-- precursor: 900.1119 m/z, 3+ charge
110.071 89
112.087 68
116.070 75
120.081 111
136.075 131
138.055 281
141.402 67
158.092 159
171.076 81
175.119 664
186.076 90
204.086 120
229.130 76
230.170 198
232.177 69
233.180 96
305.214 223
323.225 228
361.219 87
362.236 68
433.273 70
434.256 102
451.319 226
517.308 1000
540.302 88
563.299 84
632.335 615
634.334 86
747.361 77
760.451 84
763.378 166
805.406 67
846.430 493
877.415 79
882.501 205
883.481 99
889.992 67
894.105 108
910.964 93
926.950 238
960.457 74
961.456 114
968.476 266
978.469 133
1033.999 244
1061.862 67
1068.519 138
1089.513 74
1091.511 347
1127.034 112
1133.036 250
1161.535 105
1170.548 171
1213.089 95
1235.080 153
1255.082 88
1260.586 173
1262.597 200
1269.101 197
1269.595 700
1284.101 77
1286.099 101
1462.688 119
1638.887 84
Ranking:
1) (+304.21)-EEAENTLQSFRQDVDN(+0.98)ASLAR [0.99]
Modifications: a TMTpro tag on the N-terminus and deamidation on N16 | Molecular formula: C106[13C]7H181N31[15N]2O43 | Theoretical neutral mass: 2697.3167 Da | Mass error: -1.0 ppm | Intensity explained: 61% | Bond coverage: 15 of 20 | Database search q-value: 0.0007 | From protein: Vimentin (VIM, P08670) | Protein positions: 197-217 | Protein's organism: Homo sapiens | Order not shown by the fragments: L7-R11, L19-A20
Peaks accounted for:
* 517.308 = y5
* 175.119 = y1
* 632.335 = y6
* 846.430 = y8
* 1091.511 = b16++
* 968.476 = y17++
* 1133.036 = y20++
* 1033.999 = b15++
* 926.950 = b13++
* 305.214 = intact tag
* 1262.597 = b20++
* 1170.548 = b18++
* 763.378 = b4
* 158.092 = y1-NH3
* 1068.519 = y19++
* 978.469 = b6
* 1462.688 = y13-NH3
* 961.456 = y9
* 1127.034 = b17++
* 120.081 = imm(F)
* 894.105 = prec-H2O+++
* 1161.535 = b18-H2O++
* 434.256 = b1
* 634.334 = b3
* 563.299 = b2
* 877.415 = b5
* 747.361 = y7
* 229.130 = y2-NH3
* 960.457 = b6-H2O
* 1089.513 = y10
* 112.087 = imm(R-NH3)
* 805.406 = b11++

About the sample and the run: Sample from Homo sapiens. The protease used was trypsin. Acquisition details: instrument Orbitrap Exploris 480, fragmentation HCD.